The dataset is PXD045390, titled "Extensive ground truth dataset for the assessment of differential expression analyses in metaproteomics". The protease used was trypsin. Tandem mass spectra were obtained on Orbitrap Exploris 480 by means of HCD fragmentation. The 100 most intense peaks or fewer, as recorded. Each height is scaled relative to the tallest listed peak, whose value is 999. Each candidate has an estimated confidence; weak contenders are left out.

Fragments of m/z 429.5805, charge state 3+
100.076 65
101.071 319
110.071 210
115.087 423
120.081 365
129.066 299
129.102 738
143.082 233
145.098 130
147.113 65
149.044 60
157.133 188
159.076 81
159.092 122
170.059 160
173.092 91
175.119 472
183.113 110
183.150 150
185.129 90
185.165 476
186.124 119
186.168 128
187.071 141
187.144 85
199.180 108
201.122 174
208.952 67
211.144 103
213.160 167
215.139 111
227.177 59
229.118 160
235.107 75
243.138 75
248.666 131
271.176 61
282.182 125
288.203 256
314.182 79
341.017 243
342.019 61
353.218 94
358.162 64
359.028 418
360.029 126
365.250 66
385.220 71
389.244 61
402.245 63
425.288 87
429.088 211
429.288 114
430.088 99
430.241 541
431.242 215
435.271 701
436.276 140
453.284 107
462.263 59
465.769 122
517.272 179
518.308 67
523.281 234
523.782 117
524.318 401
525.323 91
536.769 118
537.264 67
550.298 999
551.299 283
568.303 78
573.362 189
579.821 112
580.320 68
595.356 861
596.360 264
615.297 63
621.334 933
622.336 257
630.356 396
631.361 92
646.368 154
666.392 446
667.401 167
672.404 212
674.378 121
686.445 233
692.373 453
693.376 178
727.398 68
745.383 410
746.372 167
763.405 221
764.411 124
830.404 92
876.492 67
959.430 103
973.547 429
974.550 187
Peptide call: AGGKPLAAADFLR (confident, 99%)
Mods: none | Precursor error: +4.2 ppm | Intensity explained: 53% | Backbone bonds with an ion: 10 of 12 | Order taken from the database: A1-G2, G3-K4
Assigned peaks:
| m/z | ion |
|---|---|
| 175.119 | y1 |
| 288.203 | y2 |
| 435.271 | y3 |
| 550.298 | y4 |
| 621.334 | y5 |
| 692.373 | y6 |
| 763.405 | y7 |
| 876.492 | y8 |
| 973.547 | y9 |
| 129.066 | b2 |
| 314.182 | b4 |
| 524.318 | b6 |
| 595.356 | b7 |
| 666.392 | b8 |
| 271.176 | y2-NH3 |
| 101.071 | a2 |
| 115.087 | internal AA-CO |
| 143.082 | internal AA |
| 157.133 | internal LA-CO |
| 159.076 | internal AD-CO |
| 183.150 | internal PL-CO |
| 185.129 | internal LA |
| 186.124 | internal GK |
| 187.071 | internal AD |
| 211.144 | internal PL |
| 282.182 | internal PLA |
| 353.218 | internal PLAA |
| 120.081 | Imm-F |
| 436.276 | y3 M+1 |
| 525.323 | b6 M+1 |
| 551.299 | y4 M+1 |
| 596.360 | b7 M+1 |
| 622.336 | y5 M+1 |
| 667.401 | b8 M+1 |
| 693.376 | y6 M+1 |
| 764.411 | y7 M+1 |
| 974.550 | y9 M+1 |